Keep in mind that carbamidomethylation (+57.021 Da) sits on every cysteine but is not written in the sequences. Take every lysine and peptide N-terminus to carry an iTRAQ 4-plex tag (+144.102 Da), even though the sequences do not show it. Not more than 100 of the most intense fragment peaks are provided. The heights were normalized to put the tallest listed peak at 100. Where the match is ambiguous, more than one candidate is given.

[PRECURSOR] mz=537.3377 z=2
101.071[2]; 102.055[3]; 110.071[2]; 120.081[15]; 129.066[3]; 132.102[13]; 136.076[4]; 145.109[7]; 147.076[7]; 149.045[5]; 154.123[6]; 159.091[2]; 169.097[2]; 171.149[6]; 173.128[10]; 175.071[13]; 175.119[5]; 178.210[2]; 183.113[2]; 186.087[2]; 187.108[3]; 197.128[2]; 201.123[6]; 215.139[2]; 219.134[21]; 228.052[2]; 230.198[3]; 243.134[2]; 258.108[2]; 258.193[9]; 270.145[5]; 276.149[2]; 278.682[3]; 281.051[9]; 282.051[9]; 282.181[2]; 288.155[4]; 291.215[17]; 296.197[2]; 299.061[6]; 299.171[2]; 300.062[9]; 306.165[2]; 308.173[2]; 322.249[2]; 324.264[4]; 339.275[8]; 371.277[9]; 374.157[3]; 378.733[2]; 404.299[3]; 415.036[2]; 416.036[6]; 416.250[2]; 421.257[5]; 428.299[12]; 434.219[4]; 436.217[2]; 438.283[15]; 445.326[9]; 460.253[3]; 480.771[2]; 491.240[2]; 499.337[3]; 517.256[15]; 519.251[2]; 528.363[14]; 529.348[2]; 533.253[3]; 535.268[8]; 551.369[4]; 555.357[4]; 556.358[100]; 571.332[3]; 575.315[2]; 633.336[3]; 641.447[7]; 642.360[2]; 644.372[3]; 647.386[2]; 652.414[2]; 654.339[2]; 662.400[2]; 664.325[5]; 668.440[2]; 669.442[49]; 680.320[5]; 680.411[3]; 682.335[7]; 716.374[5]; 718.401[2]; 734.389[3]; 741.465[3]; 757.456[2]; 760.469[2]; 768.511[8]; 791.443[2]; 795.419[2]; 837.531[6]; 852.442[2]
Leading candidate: LIGQIVSSI (0.99)
Chemical formula: C46[13C]3H88N11[15N]O14
Calculated monoisotopic mass: 1072.6614 Da
Measured neutral mass: 1072.661 Da
Termini: one end was not made by the enzyme
Matched peaks:
101.07	imm(Q)
132.10	y1
145.11	tag ion
201.12	y2-H2O
219.13	y2
230.20	a1
258.19	b1
288.16	y3-H2O
299.17	internal IGQ
306.17	y3
371.28	b2
428.30	b3
528.36	a4
556.36	b4
641.45	a5
652.41	b5-NH3
669.44	b5
768.51	b6
837.53	b7-H2O

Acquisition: The sample under study is from Mus musculus. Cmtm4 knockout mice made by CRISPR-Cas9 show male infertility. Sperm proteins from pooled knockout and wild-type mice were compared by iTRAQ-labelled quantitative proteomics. Recorded for this sample: material: sperm; itraq mix: Cmtm4 knockout and wild type. For digestion, trypsin was used. Acquisition was done on Q Exactive.